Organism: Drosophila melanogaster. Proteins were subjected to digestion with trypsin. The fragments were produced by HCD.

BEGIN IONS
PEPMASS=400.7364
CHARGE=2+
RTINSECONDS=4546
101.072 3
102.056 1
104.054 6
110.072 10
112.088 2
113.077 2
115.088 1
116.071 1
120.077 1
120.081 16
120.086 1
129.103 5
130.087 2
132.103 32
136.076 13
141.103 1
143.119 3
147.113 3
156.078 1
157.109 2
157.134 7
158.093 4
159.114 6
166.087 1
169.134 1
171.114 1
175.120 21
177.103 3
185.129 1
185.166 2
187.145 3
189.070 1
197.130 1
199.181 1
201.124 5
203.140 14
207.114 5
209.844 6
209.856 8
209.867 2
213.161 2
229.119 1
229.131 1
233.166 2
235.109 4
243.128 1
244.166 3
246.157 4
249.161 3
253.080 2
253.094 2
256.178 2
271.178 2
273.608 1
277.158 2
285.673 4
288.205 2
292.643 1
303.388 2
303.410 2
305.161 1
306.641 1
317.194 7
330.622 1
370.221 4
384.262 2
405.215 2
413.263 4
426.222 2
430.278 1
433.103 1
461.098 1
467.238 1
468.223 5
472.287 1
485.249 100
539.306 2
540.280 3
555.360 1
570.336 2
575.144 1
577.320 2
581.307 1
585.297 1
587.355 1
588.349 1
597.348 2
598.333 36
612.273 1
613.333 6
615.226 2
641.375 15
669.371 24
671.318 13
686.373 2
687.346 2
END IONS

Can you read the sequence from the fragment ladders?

The precursor m/z of 400.7364 at charge 2+ translates to a neutral mass of 799.458 Da.

b series (read from the N-terminus; start 1.007, a proton):
b2 256.178: +255.171 = a gap that fits R + V (order open)
b3 370.221: +114.043 = N
b4 485.249: +115.028 = D
b5 598.333: +113.084 = L/I
b6 669.371: +71.038 = A
(MH+ - H2O) less the final b ion: 113.08 = L/I

So far the sequence reads <gap 255.171>NDLAL, with masses in place of the unread parts. L is written for L/I.

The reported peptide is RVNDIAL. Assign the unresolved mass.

The gap of 255.171 is RV, calculated 255.170.
Calculated mass 799.455 Da; observed 799.458 Da.

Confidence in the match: high, 95%
Fragment matches:
| m/z | ion |
|---|---|
| 112.088 | Imm-R-NH3 |
| 132.103 | y1 |
| 185.129 | y2-H2O |
| 201.124 | DI-CO internal |
| 203.140 | y2 |
| 229.119 | DI internal |
| 243.128 | b4++ |
| 256.178 | b2 |
| 370.221 | b3 |
| 467.238 | b4-H2O |
| 468.223 | b4-NH3 |
| 485.249 | b4 |
| 570.336 | a5 |
| 581.307 | b5-NH3 |
| 598.333 | b5 |
| 641.375 | a6 |
| 669.371 | b6 |